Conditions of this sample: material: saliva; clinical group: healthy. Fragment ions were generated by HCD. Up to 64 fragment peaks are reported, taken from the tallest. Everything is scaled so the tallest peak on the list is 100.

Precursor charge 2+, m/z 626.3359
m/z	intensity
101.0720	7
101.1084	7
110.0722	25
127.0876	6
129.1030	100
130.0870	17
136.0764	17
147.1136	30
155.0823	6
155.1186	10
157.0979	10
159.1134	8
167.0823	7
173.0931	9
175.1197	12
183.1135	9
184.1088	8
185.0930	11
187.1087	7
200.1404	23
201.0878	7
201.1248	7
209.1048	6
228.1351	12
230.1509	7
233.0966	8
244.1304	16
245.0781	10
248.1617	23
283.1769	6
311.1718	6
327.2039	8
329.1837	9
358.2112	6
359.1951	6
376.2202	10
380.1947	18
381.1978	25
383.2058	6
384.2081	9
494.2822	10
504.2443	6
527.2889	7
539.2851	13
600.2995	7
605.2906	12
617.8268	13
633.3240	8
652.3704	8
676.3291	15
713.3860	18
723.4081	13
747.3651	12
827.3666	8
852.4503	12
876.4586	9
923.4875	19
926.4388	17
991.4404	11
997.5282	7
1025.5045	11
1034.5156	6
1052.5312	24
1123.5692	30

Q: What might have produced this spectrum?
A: KAEAEALYQTK
Certainty: 0.99

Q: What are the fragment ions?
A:
129.10  y1-H2O
1123.57  y10
147.11  y1
1052.53  y9
248.16  y2
200.14  b2
923.49  y8
713.39  b7
130.09  y1-NH3
136.08  Y immonium
617.83  precursor-NH3++
723.41  y6
539.29  y4
852.45  y7
376.22  y3
173.09  internal-AE-CO
876.46  b8
183.11  b2-NH3
329.18  b3
652.37  y5
230.15  y2-H2O
201.09  internal-AE
101.07  Q immonium
600.30  b6
101.11  a1
311.17  b3-H2O
1034.52  y9-H2O
358.21  y3-H2O
359.20  y3-NH3

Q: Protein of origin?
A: Keratin, type II cytoskeletal 73 (KRT73, Q86Y46), residues 318 to 328 (not unique: other genes encoding it, 5).

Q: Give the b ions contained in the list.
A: b2, b3, b6, b7 and b8.

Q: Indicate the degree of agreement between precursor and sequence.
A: The deviation from the calculated m/z of 626.3326 is +5.3 ppm.

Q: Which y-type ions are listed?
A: y1, y2, y3, y4, y5, y6, y7, y8, y9 and y10.